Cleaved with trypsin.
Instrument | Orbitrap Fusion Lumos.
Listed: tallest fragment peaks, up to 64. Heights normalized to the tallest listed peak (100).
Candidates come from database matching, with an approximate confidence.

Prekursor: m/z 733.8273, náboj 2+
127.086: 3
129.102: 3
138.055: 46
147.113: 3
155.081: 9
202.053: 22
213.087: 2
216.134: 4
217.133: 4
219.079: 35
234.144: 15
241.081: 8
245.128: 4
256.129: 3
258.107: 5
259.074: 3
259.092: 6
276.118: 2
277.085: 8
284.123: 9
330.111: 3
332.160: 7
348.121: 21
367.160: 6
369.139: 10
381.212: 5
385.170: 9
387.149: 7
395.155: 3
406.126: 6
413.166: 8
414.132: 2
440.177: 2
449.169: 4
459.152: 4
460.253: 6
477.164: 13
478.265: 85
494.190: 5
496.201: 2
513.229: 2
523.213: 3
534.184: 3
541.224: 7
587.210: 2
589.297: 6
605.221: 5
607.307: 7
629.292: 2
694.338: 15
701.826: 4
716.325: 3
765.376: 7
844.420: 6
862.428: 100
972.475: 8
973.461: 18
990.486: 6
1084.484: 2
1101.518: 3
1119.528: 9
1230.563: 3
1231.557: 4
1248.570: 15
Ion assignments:
- y8, 862.43
- y4, 478.27
- b2, 219.08
- b3, 348.12
- y9-NH3, 973.46
- y6, 694.34
- y2, 234.14
- y11, 1248.57
- b4, 477.16
- internal-EEQ-H2O, 369.14
- b3-CH4SO, 284.12
- y10, 1119.53
- b2-CH4SO, 155.08
- internal-PASE, 385.17
- b4-CH4SO, 413.17
- internal-M[Oxidation]E, 277.09
- internal-EE-H2O, 241.08
- y9-H2O, 972.48
- y7, 765.38
- internal-EEQ, 387.15
- internal-PFS, 332.16
- b5-CH4SO, 541.22
- y5, 607.31
- y9, 990.49
- internal-M[Oxidation]EE, 406.13
- y5-H2O, 589.30
- y4-H2O, 460.25
- internal-EE, 259.09
- y8-H2O, 844.42
- b5, 605.22
- y3, 381.21
- internal-EQ, 258.11
- y11-H2O iso1, 1231.56
- internal-PF, 245.13
- internal-PF-CO, 217.13
- a4, 449.17
- parent-CH4SO^2, 701.83
- y2-H2O, 216.13
- b4-H2O, 459.15
- y11-H2O, 1230.56
- b3-H2O, 330.11
- internal-M[Oxidation]EEQ, 534.18
- internal-PAS, 256.13
- y10-H2O, 1101.52
- y1, 147.11
- internal-M[Oxidation]E-H2O, 259.07
- y1-H2O, 129.10
- internal-PASEPF, 629.29
- b5-H2O, 587.21
Match: AM[Oxidation]EEQPASEPFSK, probability 0.99
Elemental formula: C62H95N15O24S
Precursor error: +0.4 ppm
Share of listed intensity explained: 83%
Residues whose order the peaks leave open: A1-M2